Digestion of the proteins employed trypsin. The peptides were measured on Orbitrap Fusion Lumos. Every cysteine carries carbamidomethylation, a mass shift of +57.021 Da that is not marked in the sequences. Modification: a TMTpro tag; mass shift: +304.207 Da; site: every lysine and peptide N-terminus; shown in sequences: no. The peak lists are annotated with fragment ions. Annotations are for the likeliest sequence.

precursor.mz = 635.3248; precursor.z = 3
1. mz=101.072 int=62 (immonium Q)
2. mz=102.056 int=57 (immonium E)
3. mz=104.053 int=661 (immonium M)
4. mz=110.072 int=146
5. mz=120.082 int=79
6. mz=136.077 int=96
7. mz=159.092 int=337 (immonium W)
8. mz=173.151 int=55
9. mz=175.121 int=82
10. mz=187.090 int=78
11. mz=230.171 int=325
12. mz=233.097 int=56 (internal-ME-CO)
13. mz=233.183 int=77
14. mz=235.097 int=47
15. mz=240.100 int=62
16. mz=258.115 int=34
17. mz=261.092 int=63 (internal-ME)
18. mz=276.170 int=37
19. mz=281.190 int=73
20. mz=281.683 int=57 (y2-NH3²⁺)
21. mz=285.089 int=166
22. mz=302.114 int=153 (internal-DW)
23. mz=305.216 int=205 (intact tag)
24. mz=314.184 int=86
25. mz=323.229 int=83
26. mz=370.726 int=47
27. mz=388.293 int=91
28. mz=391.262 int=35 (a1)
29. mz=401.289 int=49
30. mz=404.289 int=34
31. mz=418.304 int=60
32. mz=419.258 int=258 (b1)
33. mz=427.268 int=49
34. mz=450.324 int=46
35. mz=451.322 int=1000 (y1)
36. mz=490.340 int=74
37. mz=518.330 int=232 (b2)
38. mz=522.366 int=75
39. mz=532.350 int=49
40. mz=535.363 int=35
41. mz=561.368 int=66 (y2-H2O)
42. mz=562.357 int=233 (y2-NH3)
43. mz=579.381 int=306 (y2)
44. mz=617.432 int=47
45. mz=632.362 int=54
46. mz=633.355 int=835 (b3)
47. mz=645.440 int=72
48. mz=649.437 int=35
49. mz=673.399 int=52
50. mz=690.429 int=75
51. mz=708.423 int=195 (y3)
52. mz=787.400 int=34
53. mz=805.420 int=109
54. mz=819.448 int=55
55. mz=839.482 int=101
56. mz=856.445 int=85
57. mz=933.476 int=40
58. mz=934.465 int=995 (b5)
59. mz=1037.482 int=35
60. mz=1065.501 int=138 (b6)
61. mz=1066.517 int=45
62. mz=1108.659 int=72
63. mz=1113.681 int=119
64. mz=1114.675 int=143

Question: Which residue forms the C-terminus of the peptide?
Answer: K, that is, lysine.

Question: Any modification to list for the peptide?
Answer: No modifications to list.

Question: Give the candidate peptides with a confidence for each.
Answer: NVDWDMMEQK - 99%

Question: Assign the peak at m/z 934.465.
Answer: m/z 934.465 is b5: the first 5 residues (NVDWD), charge 1+.

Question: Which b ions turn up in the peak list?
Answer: b1, b2, b3, b5 and b6.

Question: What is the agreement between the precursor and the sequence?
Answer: We calculate m/z 635.3228, so the error is +3.2 ppm.

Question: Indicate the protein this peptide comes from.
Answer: Protein kinase C iota type (Prkci, Q62074), residues 523 to 532.